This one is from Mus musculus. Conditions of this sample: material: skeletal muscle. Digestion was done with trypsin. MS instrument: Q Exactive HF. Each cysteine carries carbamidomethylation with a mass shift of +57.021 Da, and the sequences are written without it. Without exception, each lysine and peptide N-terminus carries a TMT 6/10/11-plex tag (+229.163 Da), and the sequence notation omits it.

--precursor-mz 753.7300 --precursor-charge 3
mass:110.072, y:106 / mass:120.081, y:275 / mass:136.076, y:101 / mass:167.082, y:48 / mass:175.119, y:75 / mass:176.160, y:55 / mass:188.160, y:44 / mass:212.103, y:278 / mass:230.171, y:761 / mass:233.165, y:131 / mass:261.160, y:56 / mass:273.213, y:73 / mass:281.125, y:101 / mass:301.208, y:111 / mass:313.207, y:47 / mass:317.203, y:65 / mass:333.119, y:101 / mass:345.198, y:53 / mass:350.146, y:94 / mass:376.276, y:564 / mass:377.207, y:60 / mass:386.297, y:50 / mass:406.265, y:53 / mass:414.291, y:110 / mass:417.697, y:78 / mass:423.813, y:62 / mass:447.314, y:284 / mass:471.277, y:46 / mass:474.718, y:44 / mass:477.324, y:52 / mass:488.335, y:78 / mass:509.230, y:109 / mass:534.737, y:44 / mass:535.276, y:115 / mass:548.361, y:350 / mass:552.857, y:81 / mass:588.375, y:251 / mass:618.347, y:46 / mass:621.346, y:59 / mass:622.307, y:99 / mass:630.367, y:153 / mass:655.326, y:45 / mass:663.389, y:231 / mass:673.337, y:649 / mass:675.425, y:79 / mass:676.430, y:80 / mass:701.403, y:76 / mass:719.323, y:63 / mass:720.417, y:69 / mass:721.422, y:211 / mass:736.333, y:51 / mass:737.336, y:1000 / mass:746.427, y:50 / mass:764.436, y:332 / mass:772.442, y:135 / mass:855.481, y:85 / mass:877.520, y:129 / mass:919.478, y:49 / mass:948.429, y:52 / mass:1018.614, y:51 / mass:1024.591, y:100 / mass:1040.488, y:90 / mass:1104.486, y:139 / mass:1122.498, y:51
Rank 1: M[+15.9949]SASDPNSSIFLTDTAK (99%)
Modifications: oxidation on M1; Precursor mass error: +7.8 ppm; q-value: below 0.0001; Protein's organism: Mus musculus; Precursor neutral mass: 2258.168 Da; Residues whose order the peaks leave open: S2-A3, P6-N7
Peak identities: 737.336 -> b5, 230.171 -> intact tag, 673.337 -> b5-64, 376.276 -> y1, 548.361 -> y3, 764.436 -> y5, 447.314 -> y2, 212.103 -> PN internal, 120.081 -> imm(F), 663.389 -> y4, 1104.486 -> b9-18, 233.165 -> IF-28 internal, 877.520 -> y6, 535.276 -> b3, 1024.591 -> y7, 622.307 -> b4, 719.323 -> b5-18, 377.207 -> b1, 261.160 -> IF internal, 948.429 -> b7, 1122.498 -> b9, 746.427 -> y5-18, 471.277 -> b3-64